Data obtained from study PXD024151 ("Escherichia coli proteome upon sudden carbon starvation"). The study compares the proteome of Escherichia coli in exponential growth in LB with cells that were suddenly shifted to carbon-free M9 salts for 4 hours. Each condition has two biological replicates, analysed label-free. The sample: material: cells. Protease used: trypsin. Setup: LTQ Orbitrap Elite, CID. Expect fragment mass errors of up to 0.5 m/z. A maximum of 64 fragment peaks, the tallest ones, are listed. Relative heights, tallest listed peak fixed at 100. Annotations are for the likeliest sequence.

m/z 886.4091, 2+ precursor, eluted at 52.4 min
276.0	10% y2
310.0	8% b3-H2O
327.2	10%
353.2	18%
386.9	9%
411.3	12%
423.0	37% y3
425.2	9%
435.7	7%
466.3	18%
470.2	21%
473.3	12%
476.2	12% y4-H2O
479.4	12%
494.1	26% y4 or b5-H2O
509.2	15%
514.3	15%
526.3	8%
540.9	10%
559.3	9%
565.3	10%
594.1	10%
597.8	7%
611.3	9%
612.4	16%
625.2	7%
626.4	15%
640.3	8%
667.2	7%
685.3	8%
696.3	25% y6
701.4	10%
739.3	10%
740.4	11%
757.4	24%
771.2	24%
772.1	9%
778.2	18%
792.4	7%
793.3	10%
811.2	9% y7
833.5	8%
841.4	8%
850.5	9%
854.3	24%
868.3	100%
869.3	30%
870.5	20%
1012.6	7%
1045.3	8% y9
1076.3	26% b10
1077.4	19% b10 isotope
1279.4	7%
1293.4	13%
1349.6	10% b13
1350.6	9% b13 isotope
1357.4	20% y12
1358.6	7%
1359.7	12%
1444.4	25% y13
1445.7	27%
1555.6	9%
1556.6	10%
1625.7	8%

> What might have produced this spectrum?
AKQSPNTM[Oxidation]SDMAAFEK
Estimated probability: 99%

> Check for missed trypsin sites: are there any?
1 skipped, after K2.